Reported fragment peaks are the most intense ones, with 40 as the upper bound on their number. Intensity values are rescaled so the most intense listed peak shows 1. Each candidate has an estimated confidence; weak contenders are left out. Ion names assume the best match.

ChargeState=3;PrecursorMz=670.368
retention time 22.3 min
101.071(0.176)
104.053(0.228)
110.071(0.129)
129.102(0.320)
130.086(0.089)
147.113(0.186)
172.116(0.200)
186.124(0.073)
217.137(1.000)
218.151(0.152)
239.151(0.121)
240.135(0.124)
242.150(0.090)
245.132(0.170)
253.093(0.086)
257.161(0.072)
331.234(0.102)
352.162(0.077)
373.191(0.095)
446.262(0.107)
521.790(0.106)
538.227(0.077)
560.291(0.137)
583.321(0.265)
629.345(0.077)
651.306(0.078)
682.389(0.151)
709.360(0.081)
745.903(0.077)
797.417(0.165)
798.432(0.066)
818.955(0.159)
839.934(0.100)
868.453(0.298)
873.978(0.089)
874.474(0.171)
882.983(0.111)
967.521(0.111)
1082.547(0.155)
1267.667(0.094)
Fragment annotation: {"a2": 217.137, "y1-18": 129.102, "y8": 868.453, "y5": 583.321, "imm(M)": 104.053, "y1": 147.113, "imm(Q)": 101.071, "y16-17^2": 874.474, "b2": 245.132, "y7": 797.417, "y15^2": 818.955, "y10": 1082.547, "y2": 218.151, "y6": 682.389, "imm(H)": 110.071, "y9": 967.521, "y16^2": 882.983, "y4": 446.262, "b9^2": 521.790, "y3": 331.234, "b15^2": 839.934, "b3": 373.191, "y12": 1267.667, "int(IQ)": 242.150, "y1-17": 130.086, "y16-18^2": 873.978, "int(HD)": 253.093, "y14-18^2": 745.903, "int(DVH)": 352.162, "b5": 629.345, "int(GK)": 186.124, "int(QK)": 257.161}
Top candidate: MIQKQLGKDVADVHDIAK, near certain, 99%
Mods: none
Matched intensity: 86%
Bond coverage: 14 of 17
Neutral mass: 2008.082 Da
Order not shown by the fragments: M1-I2, K4-Q5, G7-K8

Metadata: The sample was digested using trypsin. Fragmentation used: HCD.